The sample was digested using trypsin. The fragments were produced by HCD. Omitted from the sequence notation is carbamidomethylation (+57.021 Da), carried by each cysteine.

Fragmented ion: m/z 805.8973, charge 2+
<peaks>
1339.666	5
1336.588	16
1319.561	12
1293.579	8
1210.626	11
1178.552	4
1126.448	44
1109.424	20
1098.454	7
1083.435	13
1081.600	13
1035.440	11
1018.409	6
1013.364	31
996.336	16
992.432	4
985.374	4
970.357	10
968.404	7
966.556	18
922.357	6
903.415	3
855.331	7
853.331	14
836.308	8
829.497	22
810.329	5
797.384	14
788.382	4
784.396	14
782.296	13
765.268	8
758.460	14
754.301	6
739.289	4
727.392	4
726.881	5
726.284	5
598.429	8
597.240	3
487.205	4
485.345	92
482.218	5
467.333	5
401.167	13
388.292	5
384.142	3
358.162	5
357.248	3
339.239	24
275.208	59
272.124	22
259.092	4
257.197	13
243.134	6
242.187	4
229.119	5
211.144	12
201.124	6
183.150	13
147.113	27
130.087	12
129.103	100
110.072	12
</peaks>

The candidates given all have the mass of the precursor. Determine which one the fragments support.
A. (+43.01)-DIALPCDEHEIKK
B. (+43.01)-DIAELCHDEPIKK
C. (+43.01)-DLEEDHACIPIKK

C: (+43.01)-DLEEDHACIPIKK. A count of matched b and y ions gives 7 for A, 9 for B and 18 for C.

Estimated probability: 99%
Fragment annotation: 110.072 immonium H, 129.103 y1-H2O, 130.087 y1-NH3, 147.113 y1, 183.150 internal IP-CO, 211.144 internal IP, 242.187 internal IK, 243.134 internal LE, 257.197 y2-H2O, 259.092 internal EE, 272.124 b2, 275.208 y2, 339.239 internal PIK, 388.292 y3, 401.167 b3, 467.333 y4-H2O, 482.218 internal HACI, 485.345 y4, 487.205 internal LEED, 598.429 y5, 726.881 y12²⁺, 754.301 a6, 758.460 y6, 782.296 b6, 797.384 precursor-NH3²⁺, 829.497 y7, 853.331 b7, 966.556 y8, 985.374 a8, 1013.364 b8, 1098.454 a9, 1126.448 b9, 1210.626 y10, 1336.588 b11, 1339.666 y11